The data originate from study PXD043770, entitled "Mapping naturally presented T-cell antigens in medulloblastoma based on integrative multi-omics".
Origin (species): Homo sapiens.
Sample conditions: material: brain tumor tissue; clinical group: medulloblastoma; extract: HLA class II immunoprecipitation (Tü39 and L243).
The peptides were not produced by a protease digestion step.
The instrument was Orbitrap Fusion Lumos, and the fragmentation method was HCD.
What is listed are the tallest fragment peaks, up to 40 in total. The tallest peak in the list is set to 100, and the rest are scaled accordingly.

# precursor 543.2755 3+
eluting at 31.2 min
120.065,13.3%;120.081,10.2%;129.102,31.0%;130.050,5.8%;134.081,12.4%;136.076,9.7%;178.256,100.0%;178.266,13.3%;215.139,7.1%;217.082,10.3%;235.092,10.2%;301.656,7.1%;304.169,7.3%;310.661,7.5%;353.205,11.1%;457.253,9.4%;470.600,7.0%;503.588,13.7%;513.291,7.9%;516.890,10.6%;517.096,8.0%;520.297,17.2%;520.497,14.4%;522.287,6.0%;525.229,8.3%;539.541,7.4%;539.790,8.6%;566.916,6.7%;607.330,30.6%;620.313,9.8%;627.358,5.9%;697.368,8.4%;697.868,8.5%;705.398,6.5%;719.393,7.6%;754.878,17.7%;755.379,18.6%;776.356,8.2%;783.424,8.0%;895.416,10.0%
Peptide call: RGDKYIAKFQGEDT - strong
Mods: none; Formula: C71H110N20O24; Theoretical neutral mass: 1626.8002 Da; Mass error: +2.8 ppm; Intensity explained: 29%; Backbone bonds with an ion: 5 of 13; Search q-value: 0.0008; Species: Homo sapiens; Order taken from the database: R1-K4, A7-E12
Labelled peaks:
755.379  b13^2+ 13C
754.878  b13^2+
120.065  y1
217.082  y2-H2O
120.081  imm F
235.092  y2
895.416  y8
620.313  b5
136.076  imm Y
457.253  b4
697.868  b12^2+ 13C
697.368  b12^2+
310.661  b5^2+
301.656  b5-H2O^2+